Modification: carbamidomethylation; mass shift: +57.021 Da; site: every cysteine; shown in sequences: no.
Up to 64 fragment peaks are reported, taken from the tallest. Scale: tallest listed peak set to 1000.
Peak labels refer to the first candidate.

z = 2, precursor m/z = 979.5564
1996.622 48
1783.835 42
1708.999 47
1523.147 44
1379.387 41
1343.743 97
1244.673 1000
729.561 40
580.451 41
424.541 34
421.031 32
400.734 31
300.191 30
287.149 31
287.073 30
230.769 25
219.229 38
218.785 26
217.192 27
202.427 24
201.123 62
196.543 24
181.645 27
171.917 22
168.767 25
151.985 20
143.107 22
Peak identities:
- b2, 201.12
- b3, 300.19
- y12, 1244.67
- y13, 1343.74
Proposed sequence: SIVTTLVPSELISTAPTTK
How sure: 0.60
Neutral mass: 1957.098 Da

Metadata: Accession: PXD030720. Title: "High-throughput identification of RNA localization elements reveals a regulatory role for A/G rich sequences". The sample material stems from Mus musculus. Sample conditions: material: RNA pull-down eluate from differentiated neuronal cell lysate; extract: desthiobiotinylated RNA affinity purification. Protease for the digest: trypsin. For these measurements the instrument was Q Exactive HF. Processing: isotope clusters collapsed and converted to charge 1; other peaks left as measured.